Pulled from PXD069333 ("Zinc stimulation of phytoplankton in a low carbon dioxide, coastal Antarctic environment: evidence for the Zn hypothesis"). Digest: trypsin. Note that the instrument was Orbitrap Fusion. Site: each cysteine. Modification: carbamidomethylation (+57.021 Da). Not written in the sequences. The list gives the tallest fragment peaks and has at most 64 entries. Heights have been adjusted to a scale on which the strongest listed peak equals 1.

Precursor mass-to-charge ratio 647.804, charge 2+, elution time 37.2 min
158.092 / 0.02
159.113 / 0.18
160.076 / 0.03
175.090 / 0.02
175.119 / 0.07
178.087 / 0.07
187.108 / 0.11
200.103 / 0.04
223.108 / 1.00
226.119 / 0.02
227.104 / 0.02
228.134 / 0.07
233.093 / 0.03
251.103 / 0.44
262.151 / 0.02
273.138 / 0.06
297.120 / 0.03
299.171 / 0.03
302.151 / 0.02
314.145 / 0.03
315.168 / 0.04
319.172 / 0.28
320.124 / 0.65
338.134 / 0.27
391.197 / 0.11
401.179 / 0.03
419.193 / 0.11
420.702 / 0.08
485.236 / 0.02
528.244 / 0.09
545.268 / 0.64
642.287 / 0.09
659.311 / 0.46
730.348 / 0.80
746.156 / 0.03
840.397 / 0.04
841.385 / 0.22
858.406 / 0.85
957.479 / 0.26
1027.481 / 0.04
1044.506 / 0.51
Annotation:
- a2, 223.108
- y8, 858.406
- y7, 730.348
- b3-18, 320.124
- y5, 545.268
- y10, 1044.506
- y6, 659.311
- b2, 251.103
- y3, 319.172
- b3, 338.134
- y9, 957.479
- y8-17, 841.385
- int. SV-28, 159.113
- b4-18, 419.193
- int. SV, 187.108
- y6-17, 642.287
- y5-17, 528.244
- y8-18(2+), 420.702
- y1, 175.119
- int. VQ, 228.134
- y8-18, 840.397
- y10-17, 1027.481
- int. SVQ, 315.168
- int. QA, 200.103
- int. QAN, 314.145
- int. VQA, 299.171
- b2-18, 233.093
- int. PE, 227.104
- y2, 262.151
- y1-17, 158.092
Proposed peptides:
- SYSVQANPEGSR (0.99)
PTMs: none | Calculated monoisotopic mass: 1293.5949 Da | Backbone bonds with an ion: 9 of 11 | Neutral mass: 1293.593 Da | Order not shown by the fragments: S1-Y2, P8-E9